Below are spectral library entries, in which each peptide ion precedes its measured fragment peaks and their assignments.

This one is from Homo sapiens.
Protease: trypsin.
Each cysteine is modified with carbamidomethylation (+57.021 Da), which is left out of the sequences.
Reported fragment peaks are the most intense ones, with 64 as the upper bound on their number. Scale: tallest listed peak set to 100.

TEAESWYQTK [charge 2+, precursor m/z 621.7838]
101.438  3.8
203.102  15.5 (a2)
216.096  5.4
231.096  6.4 (b2)
265.703  5.4
283.762  3.9
284.124  4.6 (b3-18)
299.085  4.5
302.130  9.6 (b3)
307.140  3.8
316.173  4.0
317.136  4.0
339.168  7.2
357.177  10.2
359.188  12.4 (y3-17)
367.286  3.9
376.215  6.3 (y3)
383.215  3.8
393.181  4.5
403.178  7.8
415.156  4.9
415.181  4.6
418.615  3.8
436.188  4.2
439.227  5.3
439.240  4.7
446.137  4.6
451.162  6.0
472.198  3.9
478.197  10.6
507.211  4.0
512.261  3.7
523.224  5.7
539.221  6.1
539.282  54.1 (y4)
548.725  3.9
565.227  4.0
566.224  8.0 (internal ESWY)
568.217  4.0
575.171  4.5
582.442  3.9
586.400  4.0
589.268  4.0
603.316  4.7
606.276  5.0
611.214  4.0
613.830  5.7
615.234  3.8
725.356  19.5 (y5)
739.296  19.6
777.331  4.5
794.369  7.4 (y6-18)
812.397  22.9 (y6)
814.383  5.5
818.347  4.1
876.308  3.9
886.365  19.1
941.437  14.3 (y7)
942.437  17.1 (y7+i)
944.465  4.4
994.479  4.2 (y8-18)
999.440  10.8
1000.466  4.8
1012.472  100.0 (y8)
Confidence: 0.99